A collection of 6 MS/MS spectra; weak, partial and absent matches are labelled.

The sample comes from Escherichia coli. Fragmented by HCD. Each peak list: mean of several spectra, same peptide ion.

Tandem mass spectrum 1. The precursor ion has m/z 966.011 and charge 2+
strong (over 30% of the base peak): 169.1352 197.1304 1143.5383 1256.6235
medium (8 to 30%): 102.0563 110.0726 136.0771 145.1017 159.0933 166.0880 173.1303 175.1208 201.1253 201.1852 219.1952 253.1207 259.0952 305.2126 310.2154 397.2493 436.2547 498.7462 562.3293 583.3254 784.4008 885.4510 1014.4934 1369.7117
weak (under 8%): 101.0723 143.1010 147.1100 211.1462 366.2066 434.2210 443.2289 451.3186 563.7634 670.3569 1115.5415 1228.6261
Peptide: [iTRAQ8plex]-MFSNTEELLPVISF
P(correct): 99%
Theoretical neutral mass: 1930.0065 Da
Interpreted peaks:
m/z 1143.54: b7
m/z 1256.62: b8
m/z 436.25: b1
m/z 310.22: int LPV
m/z 1369.71: b9
m/z 253.12: y2
m/z 1014.49: b6
m/z 102.06: imm. E
m/z 583.33: b2
m/z 562.33: y5
m/z 885.45: b5
m/z 784.40: b4
m/z 166.09: y1
m/z 305.21: whole tag
m/z 397.25: int PVIS
m/z 670.36: b3
m/z 366.21: y3
m/z 1115.54: a7
m/z 1228.63: a8

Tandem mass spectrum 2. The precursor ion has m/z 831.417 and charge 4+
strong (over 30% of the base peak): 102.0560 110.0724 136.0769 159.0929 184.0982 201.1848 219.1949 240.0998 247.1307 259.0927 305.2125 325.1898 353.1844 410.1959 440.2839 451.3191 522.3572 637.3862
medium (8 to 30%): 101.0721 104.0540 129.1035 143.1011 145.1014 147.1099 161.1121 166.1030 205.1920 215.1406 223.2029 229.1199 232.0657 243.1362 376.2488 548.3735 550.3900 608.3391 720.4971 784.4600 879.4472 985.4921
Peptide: [iTRAQ8plex]-Q[Gln->pyro-Glu]QILTEEQYLDALEEFGDEFDAK[iTRAQ8plex]
P(correct): 60%
Lower-ranked matches: something unlisted (prob. 40%)
Interpreted peaks:
m/z 451.32: y1
m/z 522.36: y2
m/z 136.08: imm. Y
m/z 637.39: y3
m/z 102.06: imm. E
m/z 305.21: whole tag
m/z 101.07: imm. Q
m/z 784.46: y4

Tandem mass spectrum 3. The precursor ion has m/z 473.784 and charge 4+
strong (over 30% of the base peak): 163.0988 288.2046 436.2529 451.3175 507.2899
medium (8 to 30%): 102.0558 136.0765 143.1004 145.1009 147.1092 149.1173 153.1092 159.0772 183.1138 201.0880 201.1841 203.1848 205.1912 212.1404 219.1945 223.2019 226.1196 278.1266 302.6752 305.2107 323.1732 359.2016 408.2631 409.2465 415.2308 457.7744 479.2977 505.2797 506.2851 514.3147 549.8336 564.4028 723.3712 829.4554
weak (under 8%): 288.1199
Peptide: [iTRAQ8plex]-MAPPQISAEVLK[iTRAQ8plex]
P(correct): 90%
Theoretical neutral mass: 1891.1062 Da
Interpreted peaks:
m/z 451.32: y1
m/z 507.29: b2
m/z 436.25: b1
m/z 829.46: b5
m/z 564.40: y2
m/z 323.17: int PPQ
m/z 226.12: int PQ
m/z 305.21: whole tag
m/z 102.06: imm. E
m/z 159.08: int SA
m/z 479.30: a2
m/z 201.09: int AE
m/z 288.12: int SAE

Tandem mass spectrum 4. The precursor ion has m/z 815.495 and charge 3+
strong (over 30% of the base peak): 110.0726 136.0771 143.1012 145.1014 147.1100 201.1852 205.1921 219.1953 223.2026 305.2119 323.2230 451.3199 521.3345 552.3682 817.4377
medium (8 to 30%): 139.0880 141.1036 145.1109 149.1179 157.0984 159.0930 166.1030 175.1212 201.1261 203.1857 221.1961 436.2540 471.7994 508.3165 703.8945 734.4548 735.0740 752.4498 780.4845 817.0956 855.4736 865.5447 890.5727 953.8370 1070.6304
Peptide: [iTRAQ8plex]-MFK[iTRAQ8plex]PELLSPAGTLK[iTRAQ8plex]
P(correct): 90%
Theoretical neutral mass: 2443.4641 Da
Interpreted peaks:
m/z 451.32: y1
m/z 305.21: whole tag
m/z 890.57: y6
m/z 508.32: b3++
m/z 436.25: b1
m/z 734.45: b7++

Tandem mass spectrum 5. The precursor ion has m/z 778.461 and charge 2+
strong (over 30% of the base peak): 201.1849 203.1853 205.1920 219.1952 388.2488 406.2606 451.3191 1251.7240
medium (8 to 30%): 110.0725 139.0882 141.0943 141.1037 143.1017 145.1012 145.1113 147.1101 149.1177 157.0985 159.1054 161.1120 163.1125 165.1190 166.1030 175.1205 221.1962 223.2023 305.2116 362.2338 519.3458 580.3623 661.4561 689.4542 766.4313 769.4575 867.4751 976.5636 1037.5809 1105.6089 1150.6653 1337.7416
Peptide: [iTRAQ8plex]-TLGLTGEEK[iTRAQ8plex]
P(correct): 99%
Theoretical neutral mass: 1554.9078 Da
Interpreted peaks:
m/z 406.26: b1
m/z 451.32: y1
m/z 305.21: whole tag
m/z 519.35: b2
m/z 689.45: b4
m/z 1037.58: y7
m/z 867.48: y5
m/z 1150.67: y8
m/z 766.43: y4
m/z 580.36: y2
m/z 661.46: a4
m/z 769.46: prec-H2O++
m/z 976.56: b7
m/z 1105.61: b8

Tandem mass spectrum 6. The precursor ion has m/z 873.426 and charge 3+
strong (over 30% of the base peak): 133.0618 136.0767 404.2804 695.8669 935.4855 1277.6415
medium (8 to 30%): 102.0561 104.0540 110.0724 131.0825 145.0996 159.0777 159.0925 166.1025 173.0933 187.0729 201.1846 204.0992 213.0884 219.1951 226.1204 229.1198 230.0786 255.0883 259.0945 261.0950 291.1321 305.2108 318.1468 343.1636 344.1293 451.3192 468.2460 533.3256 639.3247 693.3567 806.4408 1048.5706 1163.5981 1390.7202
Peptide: [iTRAQ8plex]-VEC[Carbamidomethyl]LELDNLMETAYATAVSAN
P(correct): 99%
Theoretical neutral mass: 2617.2558 Da
Interpreted peaks:
m/z 133.06: y1
m/z 935.49: b5
m/z 136.08: imm. Y
m/z 404.28: b1
m/z 1277.64: b8
m/z 533.33: b2
m/z 693.36: b3
m/z 1163.60: b7
m/z 806.44: b4
m/z 204.10: y2
m/z 104.05: imm. M
m/z 261.10: int ME
m/z 131.08: int SA-CO
m/z 1390.72: b9
m/z 187.07: y2-NH3
m/z 102.06: imm. E
m/z 343.16: int LDN
m/z 159.08: int SA
m/z 173.09: int TA
m/z 1048.57: b6
m/z 291.13: y3
m/z 305.21: whole tag
m/z 145.10: int TA-CO
m/z 229.12: int LD
m/z 230.08: int DN